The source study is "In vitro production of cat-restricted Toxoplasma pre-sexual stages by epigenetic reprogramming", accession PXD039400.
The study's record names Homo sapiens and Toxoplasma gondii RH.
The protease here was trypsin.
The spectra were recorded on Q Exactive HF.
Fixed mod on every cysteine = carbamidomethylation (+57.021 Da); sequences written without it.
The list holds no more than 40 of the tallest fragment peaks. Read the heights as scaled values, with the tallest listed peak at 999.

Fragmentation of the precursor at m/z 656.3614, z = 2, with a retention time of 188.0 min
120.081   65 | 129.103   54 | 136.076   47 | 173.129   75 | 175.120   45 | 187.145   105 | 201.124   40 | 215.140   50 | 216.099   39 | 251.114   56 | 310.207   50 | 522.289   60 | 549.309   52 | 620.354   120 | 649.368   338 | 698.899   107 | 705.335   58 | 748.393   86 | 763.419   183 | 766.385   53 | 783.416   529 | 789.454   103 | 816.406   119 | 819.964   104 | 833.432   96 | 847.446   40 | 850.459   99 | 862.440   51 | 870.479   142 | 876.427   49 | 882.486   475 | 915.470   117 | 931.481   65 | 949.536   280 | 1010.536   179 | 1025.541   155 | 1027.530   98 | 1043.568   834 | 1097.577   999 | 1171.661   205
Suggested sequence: TISQVYANLFR
P(correct): 99%
Formula: C60H94N16O17
Calculated monoisotopic mass: 1310.6983 Da
Explained intensity: 44%
Bond coverage: 6 of 10
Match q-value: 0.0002
Observed mass: 1310.708 Da
Order taken from the database: T1-I2, A7-F10
Peaks accounted for:
120.081  imm. F
136.076  imm. Y
173.129  internal IS-CO
175.120  y1
187.145  a2
201.124  internal IS
215.140  b2
216.099  internal SQ
620.354  y5
766.385  y6-NH3
783.416  y6
882.486  y7
1010.536  y8
1097.577  y9